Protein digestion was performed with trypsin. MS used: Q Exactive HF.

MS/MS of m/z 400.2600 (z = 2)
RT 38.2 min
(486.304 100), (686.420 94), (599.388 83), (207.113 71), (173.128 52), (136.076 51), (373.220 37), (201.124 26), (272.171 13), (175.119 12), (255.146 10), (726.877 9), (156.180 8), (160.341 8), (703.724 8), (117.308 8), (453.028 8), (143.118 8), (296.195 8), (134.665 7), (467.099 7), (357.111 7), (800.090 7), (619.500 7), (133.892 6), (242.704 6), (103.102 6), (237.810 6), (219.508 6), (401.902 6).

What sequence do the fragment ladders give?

The precursor, m/z 400.2600 with charge state 2+, has neutral mass 798.505 Da.

y series, C-terminal residue first, counted from water plus a proton (19.018):
y1 175.119: +156.101 = R
y2 272.171: +97.052 = P
y3 373.220: +101.049 = T
y4 486.304: +113.084 = L/I
y5 599.388: +113.084 = L/I
y6 686.420: +87.032 = S
Final y -> MH+: 113.09 = L/I

The peptide matched here is LSILTPR; its mass is calculated as 798.496 Da. The steps do not tell L from I, so the letters chosen there are not shown by the ladders.

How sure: fairly high
Fragment annotation: 175.119 = y1, 272.171 = y2, 373.220 = y3, 486.304 = y4, 599.388 = y5, 686.420 = y6, 201.124 = b2, 255.146 = y2-NH3, 296.195 = b3-H2O, 173.128 = a2